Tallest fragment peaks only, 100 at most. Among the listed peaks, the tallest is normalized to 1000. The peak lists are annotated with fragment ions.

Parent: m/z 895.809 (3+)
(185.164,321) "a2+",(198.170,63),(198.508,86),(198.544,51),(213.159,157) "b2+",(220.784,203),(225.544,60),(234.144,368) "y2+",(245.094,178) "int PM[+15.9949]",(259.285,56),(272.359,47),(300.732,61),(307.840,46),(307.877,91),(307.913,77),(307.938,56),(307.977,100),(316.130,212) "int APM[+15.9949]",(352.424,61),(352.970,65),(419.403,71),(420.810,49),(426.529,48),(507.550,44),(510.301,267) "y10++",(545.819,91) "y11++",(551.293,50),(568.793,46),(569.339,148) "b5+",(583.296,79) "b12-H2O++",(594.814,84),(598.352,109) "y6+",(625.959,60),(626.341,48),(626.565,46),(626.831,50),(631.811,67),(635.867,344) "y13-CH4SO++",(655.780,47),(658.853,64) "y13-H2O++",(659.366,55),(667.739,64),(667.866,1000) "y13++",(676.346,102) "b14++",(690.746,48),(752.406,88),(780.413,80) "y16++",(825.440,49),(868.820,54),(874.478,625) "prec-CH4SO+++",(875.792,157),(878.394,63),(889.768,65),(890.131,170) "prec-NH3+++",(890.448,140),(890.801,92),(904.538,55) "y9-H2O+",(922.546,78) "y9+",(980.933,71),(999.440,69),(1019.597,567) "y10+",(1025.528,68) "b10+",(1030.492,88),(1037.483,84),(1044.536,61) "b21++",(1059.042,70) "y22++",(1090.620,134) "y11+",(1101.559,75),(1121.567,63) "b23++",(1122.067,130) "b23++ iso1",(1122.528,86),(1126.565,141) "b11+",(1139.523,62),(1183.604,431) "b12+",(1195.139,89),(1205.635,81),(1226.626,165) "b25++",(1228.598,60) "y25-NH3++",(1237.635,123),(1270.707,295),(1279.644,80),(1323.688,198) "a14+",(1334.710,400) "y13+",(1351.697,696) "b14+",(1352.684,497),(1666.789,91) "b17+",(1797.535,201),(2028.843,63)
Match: IVAERPGTNSTGPAPM[+15.9949]APPRAPGPLSK
Chance of being right: 99%
Mods: oxidation on M16 | Elemental formula: C116H193N35O36S | Monoisotopic mass: 2684.4068 Da | Bonds covered: 12 of 26 | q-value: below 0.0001 | From protein: Transcription intermediary factor 1-beta (TRIM28, Q13263) | Species: Homo sapiens | Measured neutral mass: 2684.405 Da | Order not fixed by the main ion series: I1-V2, A3-R5, P6-S10, P13-A14, P15-M16, P19-A21, P22-G23, P24-L25, S26-K27

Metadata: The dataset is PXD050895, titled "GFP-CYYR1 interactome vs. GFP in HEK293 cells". Sample species: Homo sapiens. Recorded for this sample: strain: HEK293; material: cell lysate; extract: GFP-Trap affinity pull-down. Proteins were subjected to digestion with trypsin. Instrument and fragmentation method: Q Exactive HF-X, HCD.